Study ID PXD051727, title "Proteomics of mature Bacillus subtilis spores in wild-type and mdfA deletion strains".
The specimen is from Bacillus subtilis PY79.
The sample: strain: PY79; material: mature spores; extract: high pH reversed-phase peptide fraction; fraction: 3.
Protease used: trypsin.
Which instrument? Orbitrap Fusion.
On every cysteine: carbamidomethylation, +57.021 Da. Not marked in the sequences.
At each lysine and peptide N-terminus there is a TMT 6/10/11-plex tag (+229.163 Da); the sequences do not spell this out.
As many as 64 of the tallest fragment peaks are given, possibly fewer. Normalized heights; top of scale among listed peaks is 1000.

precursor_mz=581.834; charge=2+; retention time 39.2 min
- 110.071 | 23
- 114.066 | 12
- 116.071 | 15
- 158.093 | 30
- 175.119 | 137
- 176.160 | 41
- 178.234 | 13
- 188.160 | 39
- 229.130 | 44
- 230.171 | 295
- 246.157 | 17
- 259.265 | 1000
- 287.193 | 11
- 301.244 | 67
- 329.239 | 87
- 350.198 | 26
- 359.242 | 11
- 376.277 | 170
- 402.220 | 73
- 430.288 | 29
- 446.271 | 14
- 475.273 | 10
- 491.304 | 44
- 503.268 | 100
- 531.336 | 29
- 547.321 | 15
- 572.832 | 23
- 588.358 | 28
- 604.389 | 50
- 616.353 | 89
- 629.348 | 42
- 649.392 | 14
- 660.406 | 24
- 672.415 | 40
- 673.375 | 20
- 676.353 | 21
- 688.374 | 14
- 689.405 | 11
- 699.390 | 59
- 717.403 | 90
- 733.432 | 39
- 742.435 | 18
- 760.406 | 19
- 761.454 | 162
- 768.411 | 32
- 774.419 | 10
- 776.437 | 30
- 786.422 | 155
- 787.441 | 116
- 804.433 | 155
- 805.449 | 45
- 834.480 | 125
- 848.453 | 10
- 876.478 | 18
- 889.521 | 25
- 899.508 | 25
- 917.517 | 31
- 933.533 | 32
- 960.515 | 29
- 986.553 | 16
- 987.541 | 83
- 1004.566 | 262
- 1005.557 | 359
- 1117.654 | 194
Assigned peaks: y1 at 175.12, y2 at 246.16, y3 at 359.24, y4 at 446.27, y5 at 547.32, y6 at 660.41, y7 at 761.45, y8 at 876.48, b1 at 287.19, b2 at 402.22, b3 at 503.27, b4 at 616.35, b5 at 717.40, b6 at 804.43, b7 at 917.52, y1-NH3 at 158.09, y2-NH3 at 229.13, b5-H2O at 699.39, b6-H2O at 786.42, b7-H2O at 899.51, a3 at 475.27, a4 at 588.36, a5 at 689.41, a6 at 776.44, a7 at 889.52, precursor-H2O^2+ at 572.83, tag ion at 230.17
Top hit: GDTLTSIAR
Reliability: near certain
Other possibilities: nothing close
Mods: only the fixed ones
Chemical formula: C46[13C]4H88N13[15N]O17
Monoisotopic mass: 1161.6556 Da
Intensity explained: 35%
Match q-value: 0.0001
Neutral mass: 1161.653 Da
Order not fixed by the main ion series: none